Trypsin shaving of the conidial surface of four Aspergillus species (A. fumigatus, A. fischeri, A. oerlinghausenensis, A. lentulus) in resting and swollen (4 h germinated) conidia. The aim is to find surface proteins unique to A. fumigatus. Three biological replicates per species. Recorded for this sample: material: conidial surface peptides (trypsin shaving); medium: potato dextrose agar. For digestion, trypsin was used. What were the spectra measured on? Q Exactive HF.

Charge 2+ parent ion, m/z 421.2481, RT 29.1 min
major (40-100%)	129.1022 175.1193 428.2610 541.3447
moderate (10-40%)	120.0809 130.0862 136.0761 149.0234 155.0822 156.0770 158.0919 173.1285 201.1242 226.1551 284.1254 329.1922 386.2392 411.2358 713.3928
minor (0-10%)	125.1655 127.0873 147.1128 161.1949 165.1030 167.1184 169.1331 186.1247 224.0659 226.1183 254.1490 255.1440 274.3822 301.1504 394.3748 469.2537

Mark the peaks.
127.0873 → internal PG-CO
155.0822 → internal PG
158.0919 → y1-NH3
175.1193 → y1
186.1247 → b2
254.1490 → internal PGV
284.1254 → b3-NH3
301.1504 → b3
411.2358 → y4-NH3
428.2610 → y4
541.3447 → y5
713.3928 → y7

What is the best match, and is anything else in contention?
KGDIPGVR
Certainty: 99%